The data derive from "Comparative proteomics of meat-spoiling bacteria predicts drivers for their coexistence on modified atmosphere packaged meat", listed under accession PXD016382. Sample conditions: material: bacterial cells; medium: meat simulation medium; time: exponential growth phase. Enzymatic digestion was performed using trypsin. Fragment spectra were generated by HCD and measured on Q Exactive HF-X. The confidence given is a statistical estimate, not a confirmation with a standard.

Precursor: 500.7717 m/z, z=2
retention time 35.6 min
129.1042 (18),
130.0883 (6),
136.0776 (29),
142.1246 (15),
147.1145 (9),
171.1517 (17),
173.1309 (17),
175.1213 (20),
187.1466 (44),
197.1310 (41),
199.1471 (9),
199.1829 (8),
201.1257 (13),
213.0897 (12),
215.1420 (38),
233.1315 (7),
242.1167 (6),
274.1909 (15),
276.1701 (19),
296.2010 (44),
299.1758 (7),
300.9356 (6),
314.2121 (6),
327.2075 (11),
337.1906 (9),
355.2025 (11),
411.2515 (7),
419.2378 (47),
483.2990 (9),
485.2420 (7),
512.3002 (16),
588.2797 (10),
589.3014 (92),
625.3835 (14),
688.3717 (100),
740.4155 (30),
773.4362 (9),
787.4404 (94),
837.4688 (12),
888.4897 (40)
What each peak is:
y1 +R 175.1213
y3 +VH 411.2515
y4 +T 512.3002
y5 +L 625.3835
y6 +D 740.4155
y7 +P 837.4688
y7^2 419.2378
a2 233.1315
imm(Y) 136.0776
Shortlist:
#1 YPDLTVHR | 98%
PTMs: none; Molecular formula: C45H69N13O13; Precursor mass error: +15.0 ppm; Bonds covered: 6 of 7; Neutral mass: 999.529 Da; Residues the ladder does not order: V6-H7